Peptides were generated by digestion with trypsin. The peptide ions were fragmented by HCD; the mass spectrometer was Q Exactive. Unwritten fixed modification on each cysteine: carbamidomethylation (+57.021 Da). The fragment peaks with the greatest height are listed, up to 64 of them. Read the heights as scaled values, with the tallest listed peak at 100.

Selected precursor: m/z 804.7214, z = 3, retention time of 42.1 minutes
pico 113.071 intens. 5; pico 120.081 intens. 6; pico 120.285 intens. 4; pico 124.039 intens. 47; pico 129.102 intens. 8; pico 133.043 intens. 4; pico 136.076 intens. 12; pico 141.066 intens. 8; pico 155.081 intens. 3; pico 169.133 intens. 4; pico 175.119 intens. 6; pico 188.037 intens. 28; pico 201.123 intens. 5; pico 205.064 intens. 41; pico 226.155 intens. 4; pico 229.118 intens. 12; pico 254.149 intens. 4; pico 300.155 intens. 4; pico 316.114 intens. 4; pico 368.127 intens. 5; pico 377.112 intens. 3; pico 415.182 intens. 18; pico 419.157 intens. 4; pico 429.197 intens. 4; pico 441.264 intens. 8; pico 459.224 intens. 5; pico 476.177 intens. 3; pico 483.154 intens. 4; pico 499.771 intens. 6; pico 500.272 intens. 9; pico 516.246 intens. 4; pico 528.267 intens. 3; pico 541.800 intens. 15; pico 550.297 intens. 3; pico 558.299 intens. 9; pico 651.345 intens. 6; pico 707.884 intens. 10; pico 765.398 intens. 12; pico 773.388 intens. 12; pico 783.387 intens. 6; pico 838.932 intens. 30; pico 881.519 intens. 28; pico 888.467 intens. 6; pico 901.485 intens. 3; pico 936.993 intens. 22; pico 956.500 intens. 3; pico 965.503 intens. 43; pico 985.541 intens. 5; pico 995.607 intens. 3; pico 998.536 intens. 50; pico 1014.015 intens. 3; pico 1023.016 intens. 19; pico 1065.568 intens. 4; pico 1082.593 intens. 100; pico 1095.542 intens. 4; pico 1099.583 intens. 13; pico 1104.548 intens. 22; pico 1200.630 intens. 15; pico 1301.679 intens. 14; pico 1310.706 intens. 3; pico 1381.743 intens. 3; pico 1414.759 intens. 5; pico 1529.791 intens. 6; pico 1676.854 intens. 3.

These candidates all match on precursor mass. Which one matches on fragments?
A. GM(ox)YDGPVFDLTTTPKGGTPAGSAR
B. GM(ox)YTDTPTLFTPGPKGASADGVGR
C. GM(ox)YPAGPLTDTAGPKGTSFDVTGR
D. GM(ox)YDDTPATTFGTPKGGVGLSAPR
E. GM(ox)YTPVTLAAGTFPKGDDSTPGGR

A, peptide GM(ox)YDGPVFDLTTTPKGGTPAGSAR. Matched b and y ions by option: 25 for A, 7 for B, 5 for C, 7 for D and 5 for E.

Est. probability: 99%
Matched peaks:
* 120.08 = imm(F)
* 136.08 = imm(Y)
* 141.07 = b(2)-CH4SO
* 155.08 = internal-GP
* 175.12 = y(1)
* 201.12 = internal-DL-CO
* 205.06 = b(2)
* 226.16 = internal-PK
* 229.12 = internal-DL
* 254.15 = internal-GPV
* 300.16 = internal-TTP
* 368.13 = b(3)
* 419.16 = b(4)-CH4SO
* 459.22 = internal-PVFD
* 476.18 = b(5)-CH4SO
* 483.15 = b(4)
* 499.77 = y(11) 2+
* 550.30 = y(12) 2+
* 558.30 = y(6)
* 651.35 = y(14) 2+
* 707.88 = y(15) 2+
* 765.40 = y(16) 2+
* 773.39 = y(9)
* 783.39 = p-CH4SO 3+
* 838.93 = y(17) 2+
* 888.47 = y(18) 2+
* 901.49 = y(10)
* 936.99 = y(19) 2+
* 956.50 = y(20)-H2O 2+
* 965.50 = y(20) 2+
* 998.54 = y(11)
* 1014.02 = y(21)-H2O 2+
* 1023.02 = y(21) 2+
* 1095.54 = y(22)-H2O 2+
* 1099.58 = y(12)
* 1104.55 = y(22) 2+
* 1200.63 = y(13)
* 1301.68 = y(14)
* 1414.76 = y(15)
* 1529.79 = y(16)
* 1676.85 = y(17)